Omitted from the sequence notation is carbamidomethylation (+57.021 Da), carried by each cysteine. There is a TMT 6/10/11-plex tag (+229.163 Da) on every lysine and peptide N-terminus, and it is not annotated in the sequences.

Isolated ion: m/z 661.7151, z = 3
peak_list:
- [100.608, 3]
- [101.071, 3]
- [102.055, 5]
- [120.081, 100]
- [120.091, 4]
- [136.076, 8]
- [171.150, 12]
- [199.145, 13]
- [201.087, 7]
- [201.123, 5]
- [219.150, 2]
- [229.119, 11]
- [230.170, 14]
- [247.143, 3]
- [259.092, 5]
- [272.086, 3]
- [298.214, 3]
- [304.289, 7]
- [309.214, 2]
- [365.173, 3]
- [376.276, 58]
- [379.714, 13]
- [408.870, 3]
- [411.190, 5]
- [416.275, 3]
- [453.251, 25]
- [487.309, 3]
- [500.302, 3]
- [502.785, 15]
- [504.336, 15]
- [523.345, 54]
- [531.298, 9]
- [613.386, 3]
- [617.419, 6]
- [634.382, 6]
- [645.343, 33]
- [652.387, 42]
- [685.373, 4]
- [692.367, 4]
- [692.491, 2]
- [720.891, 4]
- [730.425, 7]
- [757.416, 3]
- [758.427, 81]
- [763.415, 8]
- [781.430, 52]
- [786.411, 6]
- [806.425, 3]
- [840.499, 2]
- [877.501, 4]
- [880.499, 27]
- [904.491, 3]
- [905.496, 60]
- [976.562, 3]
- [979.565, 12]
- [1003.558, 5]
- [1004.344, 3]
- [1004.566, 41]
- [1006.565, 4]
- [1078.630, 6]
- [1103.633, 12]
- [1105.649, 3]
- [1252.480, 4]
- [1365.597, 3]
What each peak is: y1 +K = 376.28 | y2 +F = 523.35 | y3 +E = 652.39 | y4 +E = 781.43 | y5 +V = 880.50 | y6 +V = 979.57 | y7 +V = 1078.63 | b2 +SV = 416.28 | b3 +D = 531.30 | b4 +N = 645.34 | b5 +L = 758.43 | b6 +F = 905.50 | b7 +V = 1004.57 | b8 +V = 1103.63 | y3-H2O = 634.38 | y4-H2O = 763.42 | a6 = 877.50 | a7 = 976.56 | VV-CO internal = 171.15 | VV internal = 199.15 | VE-CO internal = 201.12 | FV-CO internal = 219.15 | VE internal = 229.12 | FV internal = 247.14 | EE internal = 259.09 | VVV internal = 298.21 | immonium E = 102.06 | immonium F = 120.08 | whole tag = 230.17
What it could be: {"SVDNLFVVVEEFK": "secure"}
Modified residues: only the fixed ones
Chemical formula: C87[13C]8H149N17[15N]2O26
Calculated mass: 1982.1130 Da
Mass error: +5.3 ppm
Cleavages seen: 11 of 12
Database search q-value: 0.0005
Observed mass: 1982.123 Da

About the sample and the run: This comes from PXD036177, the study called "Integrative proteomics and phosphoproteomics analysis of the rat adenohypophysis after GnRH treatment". The specimen is from Rattus norvegicus. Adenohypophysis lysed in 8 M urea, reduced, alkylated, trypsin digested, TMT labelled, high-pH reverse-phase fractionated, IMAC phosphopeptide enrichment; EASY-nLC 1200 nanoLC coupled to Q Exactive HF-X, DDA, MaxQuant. Conditions of this sample: material: adenohypophysis; multiplexed conditions: negative control and GnRH (gonadorelin) treated. The protein sample was treated with trypsin for digestion. The fragmentation method was HCD.